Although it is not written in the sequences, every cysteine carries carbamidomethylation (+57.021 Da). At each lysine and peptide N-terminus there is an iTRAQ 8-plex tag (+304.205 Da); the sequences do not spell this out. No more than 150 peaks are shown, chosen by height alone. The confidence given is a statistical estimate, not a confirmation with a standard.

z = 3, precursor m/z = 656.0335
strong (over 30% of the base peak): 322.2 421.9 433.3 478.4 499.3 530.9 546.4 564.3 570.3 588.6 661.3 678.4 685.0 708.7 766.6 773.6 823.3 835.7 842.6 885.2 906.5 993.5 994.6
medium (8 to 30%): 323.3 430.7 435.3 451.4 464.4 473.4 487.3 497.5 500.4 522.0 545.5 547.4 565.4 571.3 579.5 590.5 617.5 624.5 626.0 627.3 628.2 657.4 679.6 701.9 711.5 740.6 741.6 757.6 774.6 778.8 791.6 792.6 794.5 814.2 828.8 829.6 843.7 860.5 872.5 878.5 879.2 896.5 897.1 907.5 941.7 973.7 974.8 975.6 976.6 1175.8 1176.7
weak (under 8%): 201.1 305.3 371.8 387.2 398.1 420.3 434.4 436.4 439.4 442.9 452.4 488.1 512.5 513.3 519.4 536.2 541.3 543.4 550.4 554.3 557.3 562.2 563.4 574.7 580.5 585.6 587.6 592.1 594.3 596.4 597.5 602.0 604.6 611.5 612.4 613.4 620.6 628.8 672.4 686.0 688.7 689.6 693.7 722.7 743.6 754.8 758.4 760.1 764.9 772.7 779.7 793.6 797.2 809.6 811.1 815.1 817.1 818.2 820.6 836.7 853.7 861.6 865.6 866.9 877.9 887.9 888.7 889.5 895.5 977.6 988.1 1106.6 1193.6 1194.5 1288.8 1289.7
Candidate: QIVQSISDLNEIFR
Certainty: very strong
Molecular formula: C80[13C]7H144N23[15N]O27
Mass error: -2.6 ppm
Explained intensity: 52%
Bonds covered: 13 of 13
Observed mass: 1965.079 Da
Order not shown by the fragments: none
Assignments: 322.2 [y2], 433.3 [b1], 434.4 [b1 M+1], 435.3 [y3], 436.4 [y3 M+1], 497.5 [y8²⁺], 522.0 [b7-H2O²⁺], 530.9 [b7²⁺], 546.4 [b2], 564.3 [y4], 565.4 [y4 M+1], 579.5 [b8-H2O²⁺], 588.6 [b8²⁺], 597.5 [y10²⁺], 617.5 [a3], 661.3 [y11²⁺], 678.4 [y5], 679.6 [y5 M+1], 701.9 [b10²⁺ or y12-H2O²⁺], 757.6 [b11-H2O²⁺], 766.6 [b11²⁺], 773.6 [b4], 774.6 [b4 M+1], 791.6 [y6], 792.6 [y6 M+1], 814.2 [b12-H2O²⁺], 823.3 [b12²⁺], 842.6 [b5-H2O], 843.7 [b5-H2O M+1], 860.5 [b5], 861.6 [b5 M+1], 896.5 [b13²⁺], 906.5 [y7], 907.5 [y7 M+1], 973.7 [b6], 974.8 [b6 M+1], 976.6 [y8-NH3], 977.6 [y8-NH3 M+1], 993.5 [y8], 994.6 [y8 M+1], 1106.6 [y9], 1175.8 [b8], 1176.7 [b8 M+1], 1288.8 [b9], 1289.7 [b9 M+1]

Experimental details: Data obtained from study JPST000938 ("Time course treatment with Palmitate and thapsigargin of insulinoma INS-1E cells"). The sample analysed here came from Rattus rattus. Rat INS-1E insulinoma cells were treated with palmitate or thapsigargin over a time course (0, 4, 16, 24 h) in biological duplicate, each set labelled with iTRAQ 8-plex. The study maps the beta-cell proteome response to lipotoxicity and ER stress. The digestion used trypsin. MS2 spectra: CID, acquired on LTQ Orbitrap Velos. Fragment tolerance: 0.5 m/z.